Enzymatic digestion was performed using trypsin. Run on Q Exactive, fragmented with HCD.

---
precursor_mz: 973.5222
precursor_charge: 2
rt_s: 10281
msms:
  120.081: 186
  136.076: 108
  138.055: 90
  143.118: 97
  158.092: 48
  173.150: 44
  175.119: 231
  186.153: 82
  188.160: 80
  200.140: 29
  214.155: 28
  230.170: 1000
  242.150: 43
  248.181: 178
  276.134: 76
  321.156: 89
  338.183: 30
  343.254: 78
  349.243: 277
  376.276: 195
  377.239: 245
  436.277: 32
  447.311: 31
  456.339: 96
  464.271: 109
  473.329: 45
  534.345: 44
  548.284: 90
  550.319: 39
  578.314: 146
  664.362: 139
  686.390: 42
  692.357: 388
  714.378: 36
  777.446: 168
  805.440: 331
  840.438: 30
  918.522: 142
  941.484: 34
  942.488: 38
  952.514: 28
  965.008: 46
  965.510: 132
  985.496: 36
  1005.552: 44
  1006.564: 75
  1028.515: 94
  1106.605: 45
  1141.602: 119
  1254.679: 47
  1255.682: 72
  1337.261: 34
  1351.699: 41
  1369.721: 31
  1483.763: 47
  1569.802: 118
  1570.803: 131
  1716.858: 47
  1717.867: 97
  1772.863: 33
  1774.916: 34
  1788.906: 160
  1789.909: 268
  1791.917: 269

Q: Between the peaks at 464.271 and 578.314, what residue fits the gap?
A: The gap amounts to 114.043; the matching residue is asparagine (N) at residue mass 114.043.

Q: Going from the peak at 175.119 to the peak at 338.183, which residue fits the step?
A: Subtraction gives 163.064, which matches the residue mass of tyrosine (Y) (163.063).

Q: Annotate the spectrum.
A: 175.119 [y(1)] | 338.183 [y(2)] | 840.438 [y(6)] | 941.484 [y(7)] | 1028.515 [y(8)] | 1141.602 [y(9)] | 1254.679 [y(10)] | 1569.802 [y(13)] | 377.239 [b(1)] | 464.271 [b(2)] | 578.314 [b(3)] | 692.357 [b(4)] | 805.440 [b(5)] | 918.522 [b(6)] | 1005.552 [b(7)] | 1106.605 [b(8)] | 158.092 [y(1)-NH3] | 321.156 [y(2)-NH3] | 548.284 [y(4)-NH3] | 1351.699 [y(11)-NH3] | 349.243 [a(1)] | 436.277 [a(2)] | 550.319 [a(3)] | 664.362 [a(4)] | 777.446 [a(5)] | 965.008 [p-NH3 2+] | 276.134 [int FQ] | 120.081 [imm(F)] | 136.076 [imm(Y)] | 230.170 [whole tag] | 942.488 [y(7) isotope] | 1255.682 [y(10) isotope] | 1570.803 [y(13) isotope]

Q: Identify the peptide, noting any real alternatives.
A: (tmt)-FSNNIISTFQNLYR
Probability: 99%

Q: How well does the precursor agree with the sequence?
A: The error is +1.9 ppm relative to the theoretical m/z of 973.5203.

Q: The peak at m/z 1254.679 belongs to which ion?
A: Assignment for m/z 1254.679: y(10), i.e. the last 10 residues (IISTFQNLYR), charge 1+.